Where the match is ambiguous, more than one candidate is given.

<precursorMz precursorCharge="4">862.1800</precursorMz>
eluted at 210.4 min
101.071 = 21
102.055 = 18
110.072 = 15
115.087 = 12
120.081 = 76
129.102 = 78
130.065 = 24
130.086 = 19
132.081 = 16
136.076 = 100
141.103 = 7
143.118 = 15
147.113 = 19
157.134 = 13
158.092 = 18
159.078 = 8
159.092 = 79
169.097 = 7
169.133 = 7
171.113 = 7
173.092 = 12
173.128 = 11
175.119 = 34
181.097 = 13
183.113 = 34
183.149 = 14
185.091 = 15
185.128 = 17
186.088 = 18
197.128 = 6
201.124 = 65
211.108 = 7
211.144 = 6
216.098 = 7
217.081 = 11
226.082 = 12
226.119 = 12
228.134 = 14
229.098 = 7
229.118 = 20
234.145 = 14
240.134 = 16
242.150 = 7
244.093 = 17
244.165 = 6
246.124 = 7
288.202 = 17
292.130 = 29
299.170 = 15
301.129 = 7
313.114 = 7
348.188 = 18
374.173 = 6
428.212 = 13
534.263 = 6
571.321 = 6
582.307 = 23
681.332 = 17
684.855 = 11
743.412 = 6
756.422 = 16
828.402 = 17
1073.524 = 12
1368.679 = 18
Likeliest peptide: EVYQKIETVN[Deamidated]ESWNALATPSDKLFFWNSK 0.50; or EVYQKIETVNESWN[Deamidated]ALATPSDKLFFWNSK 0.35
The fragments leave the site open.
Peak labels (top candidate): 101.071 imm Q; 102.055 a1; 120.081 imm F; 129.102 y1-H2O; 130.086 y1-NH3; 136.076 imm Y; 147.113 y1; 157.134 internal AL-CO; 158.092 internal NA-CO; 159.092 imm W; 173.092 internal AT; 185.091 internal PS; 185.128 internal AL; 186.088 internal NA; 201.124 a2; 211.108 b2-H2O; 217.081 internal ES; 229.118 b2; 234.145 y2; 292.130 internal YQ; 299.170 internal NAL; 301.129 internal WN; 348.188 y3; 374.173 b3-H2O; 428.212 internal PSDK; 534.263 y4; 681.332 y5; 684.855 y11^2; 743.412 b6-H2O; 828.402 y6; 1368.679 y11

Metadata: Taxon: Homo sapiens. Sample conditions: strain: HUVEC (primary human umbilical vein endothelial cells); material: endothelial cells; extract: cytoplasmic protein fraction; treatment: untreated control; method: Q Exactive, data-dependent acquisition, label-free. The protease used was trypsin. Peptide fragmentation: HCD.